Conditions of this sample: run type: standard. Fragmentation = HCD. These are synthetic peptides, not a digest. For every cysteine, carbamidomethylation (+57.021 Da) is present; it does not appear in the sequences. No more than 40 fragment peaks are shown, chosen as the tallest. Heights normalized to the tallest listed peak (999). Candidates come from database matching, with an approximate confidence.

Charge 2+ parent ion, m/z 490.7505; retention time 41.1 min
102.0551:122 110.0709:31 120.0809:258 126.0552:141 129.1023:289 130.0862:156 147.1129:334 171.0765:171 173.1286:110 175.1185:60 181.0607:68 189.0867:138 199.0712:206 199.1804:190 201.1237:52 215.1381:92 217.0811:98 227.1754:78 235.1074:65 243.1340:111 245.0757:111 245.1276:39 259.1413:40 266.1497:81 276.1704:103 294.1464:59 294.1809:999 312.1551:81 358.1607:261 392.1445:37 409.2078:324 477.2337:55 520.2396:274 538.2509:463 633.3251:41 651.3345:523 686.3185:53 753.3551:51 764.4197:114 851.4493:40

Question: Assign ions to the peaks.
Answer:
ion	m/z
y1 +K	147.1129
y2 +F	294.1809
y3 +D	409.2078
y4 +E	538.2509
y5 +L	651.3345
y6 +L	764.4197
y7 +S	851.4493
b2 +ES	217.0811
y1-H2O	129.1023
y1-NH3	130.0862
y2-H2O	276.1704
y4-H2O	520.2396
y5-H2O	633.3251
b2-H2O	199.0712
b3-H2O	312.1551
a1	102.0551
a2	189.0867
int(SL-CO)	173.1286
int(LL-CO)	199.1804
int(SL)	201.1237
int(LE-CO)	215.1381
int(LL)	227.1754
int(LE)	243.1340
int(ED)	245.0757
int(LED)	358.1607
int(EDF)	392.1445
immonium F	120.0809

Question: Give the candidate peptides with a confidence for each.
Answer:
- ESLLEDFK: secure